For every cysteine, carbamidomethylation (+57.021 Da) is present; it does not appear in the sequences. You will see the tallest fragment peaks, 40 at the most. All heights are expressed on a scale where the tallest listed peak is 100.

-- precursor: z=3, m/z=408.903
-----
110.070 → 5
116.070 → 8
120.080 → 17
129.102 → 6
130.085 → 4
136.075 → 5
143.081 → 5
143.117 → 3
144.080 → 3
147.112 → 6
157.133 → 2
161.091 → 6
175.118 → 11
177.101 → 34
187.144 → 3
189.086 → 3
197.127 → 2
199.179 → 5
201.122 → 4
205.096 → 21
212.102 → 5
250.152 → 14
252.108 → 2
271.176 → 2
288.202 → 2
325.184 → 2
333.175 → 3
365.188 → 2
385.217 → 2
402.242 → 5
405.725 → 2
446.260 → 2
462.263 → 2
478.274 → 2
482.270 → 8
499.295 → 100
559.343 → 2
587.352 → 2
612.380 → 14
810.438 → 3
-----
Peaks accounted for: 110.070 is H immonium, 129.102 is y1-H2O, 130.085 is y1-NH3, 147.112 is y1, 161.091 is a2, 189.086 is b2, 333.175 is y3, 405.725 is y7^2+, 446.260 is y4, 462.263 is y8^2+, 559.343 is y5, 810.438 is y7
Hits: {"STLINHLIGEK": "90%"}
PTMs: none
Molecular formula: C54H93N15O17
Share of listed intensity explained: 13%
Backbone bonds with an ion: 7 of 10
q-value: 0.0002
Measured neutral mass: 1223.687 Da

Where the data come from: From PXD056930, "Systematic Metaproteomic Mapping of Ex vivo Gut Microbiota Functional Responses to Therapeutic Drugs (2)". The sample: organism: human gut metagenome; material: feces (ex vivo cultured gut microbiota). Digestion was done with trypsin. Peptides were fragmented with HCD and the spectra were recorded on Orbitrap Exploris 480.